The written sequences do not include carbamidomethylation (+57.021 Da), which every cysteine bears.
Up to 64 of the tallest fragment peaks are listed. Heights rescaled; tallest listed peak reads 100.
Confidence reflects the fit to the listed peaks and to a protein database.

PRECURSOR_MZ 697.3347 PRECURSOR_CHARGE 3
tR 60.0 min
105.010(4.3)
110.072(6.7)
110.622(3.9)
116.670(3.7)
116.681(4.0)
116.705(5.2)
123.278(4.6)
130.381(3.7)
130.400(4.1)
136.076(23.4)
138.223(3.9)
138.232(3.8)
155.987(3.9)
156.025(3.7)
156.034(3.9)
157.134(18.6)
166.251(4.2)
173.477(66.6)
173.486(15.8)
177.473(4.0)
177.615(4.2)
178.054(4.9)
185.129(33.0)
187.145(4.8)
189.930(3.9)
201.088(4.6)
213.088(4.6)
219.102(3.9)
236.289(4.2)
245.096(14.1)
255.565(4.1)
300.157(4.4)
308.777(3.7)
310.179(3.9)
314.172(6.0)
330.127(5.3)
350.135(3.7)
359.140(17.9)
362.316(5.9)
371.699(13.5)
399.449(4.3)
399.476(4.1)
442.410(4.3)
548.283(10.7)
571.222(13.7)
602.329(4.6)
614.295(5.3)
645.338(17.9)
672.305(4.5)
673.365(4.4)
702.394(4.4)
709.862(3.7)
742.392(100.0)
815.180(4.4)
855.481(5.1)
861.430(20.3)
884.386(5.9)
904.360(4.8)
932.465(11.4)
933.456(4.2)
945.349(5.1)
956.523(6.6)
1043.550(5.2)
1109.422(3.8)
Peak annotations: y2 (310.179), y4 (548.283), y5 (645.338), y6 (742.392), y6++ (371.699), y7 (855.481), y8 (956.523), y9 (1043.550), b2 (185.129), b3 (314.172), b6 (672.305), b8 (884.386), a2 (157.134), internal-AE (201.088), internal-PD (213.088), internal-PM[Oxidation] (245.096), internal-PM[Oxidation]N (359.140), internal-PM[Oxidation]NPD (571.222), Imm-H (110.072), Imm-Y (136.076)
Putative peptide: LAEPM[Oxidation]NPDYSTLPPHTYK
Estimated confidence: near certain, 99%
PTMs: oxidation on M5 | Error: -0.2 ppm | Intensity explained: 53% | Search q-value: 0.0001 | Protein: Lipoprotein, putative (DVU_0148, Q72FR5)

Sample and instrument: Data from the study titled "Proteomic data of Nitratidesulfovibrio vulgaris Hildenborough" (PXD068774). The sample comes from Nitratidesulfovibrio vulgaris str. Hildenborough. Cell pellets freeze-thaw lysed, deoxycholate, DTT/IAA, in-solution trypsin digestion, BSA spike, C18 ziptip desalting; nanoLC C18 120-min gradient, Orbitrap Fusion positive mode, CID MS2 in ion trap, label-free. Experimental condition: strain: Hildenborough DSM 644; material: whole cell pellet; treatment: no sulfamethoxazole; dose: 0 µM; medium: hydrogen, acetate, sulfate; time: day 31, late stationary phase; extract: tryptic digest of crude extract. Proteolysis was carried out with trypsin. The spectra come from Orbitrap Fusion, and fragmentation was by HCD.